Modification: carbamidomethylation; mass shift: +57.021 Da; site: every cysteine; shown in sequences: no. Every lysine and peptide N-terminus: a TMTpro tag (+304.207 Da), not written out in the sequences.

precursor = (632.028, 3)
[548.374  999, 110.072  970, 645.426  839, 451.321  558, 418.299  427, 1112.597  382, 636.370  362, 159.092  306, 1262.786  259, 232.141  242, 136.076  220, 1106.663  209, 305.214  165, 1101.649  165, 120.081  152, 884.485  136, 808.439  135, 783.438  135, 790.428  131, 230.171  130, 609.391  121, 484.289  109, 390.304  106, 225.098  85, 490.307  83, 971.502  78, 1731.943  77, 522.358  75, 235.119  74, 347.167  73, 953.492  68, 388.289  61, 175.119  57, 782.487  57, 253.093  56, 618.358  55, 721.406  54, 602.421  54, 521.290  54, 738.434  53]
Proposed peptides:
- LW[Dioxidation]FTLDHPPK [0.90]
Chemical formula: C78[13C]14H138N16[15N]4O22
Calculated monoisotopic mass: 1893.0646 Da
Intensity explained: 70%
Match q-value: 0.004
Protein: NADH-cytochrome b5 reductase 1 (CYB5R1, Q9UHQ9)
Precursor neutral mass: 1893.062 Da
Residues the ladder does not order: L5-D6
Peak labels:
[548.374  999 "y2", 110.072  970 "immonium H", 645.426  839 "y3", 451.321  558 "y1", 418.299  427 "b1", 1112.597  382 "b6", 636.370  362 "b2", 159.092  306 "immonium W", 1262.786  259 "unknown", 232.141  242 "unknown", 136.076  220 "unknown", 1106.663  209 "unknown", 305.214  165 "tag ion", 1101.649  165 "unknown", 120.081  152 "immonium F", 884.485  136 "b4", 808.439  135 "unknown", 783.438  135 "b3", 790.428  131 "unknown", 230.171  130 "unknown", 609.391  121 "unknown", 484.289  109 "unknown", 390.304  106 "a1", 225.098  85 "int. DH-CO", 490.307  83 "unknown", 971.502  78 "unknown", 1731.943  77 "unknown", 522.358  75 "unknown", 235.119  74 "int. HP", 347.167  73 "unknown", 953.492  68 "unknown", 388.289  61 "unknown", 175.119  57 "unknown", 782.487  57 "y4", 253.093  56 "int. DH", 618.358  55 "b2-H2O", 721.406  54 "unknown", 602.421  54 "unknown", 521.290  54 "unknown", 738.434  53 "unknown"]

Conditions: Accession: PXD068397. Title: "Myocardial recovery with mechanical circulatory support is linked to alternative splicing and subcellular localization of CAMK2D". Species of origin: Homo sapiens. Cleaved with trypsin. MS used: Q Exactive HF-X. Multiply charged fragments may be listed at their singly charged m/z, since the data were charge-deconvoluted.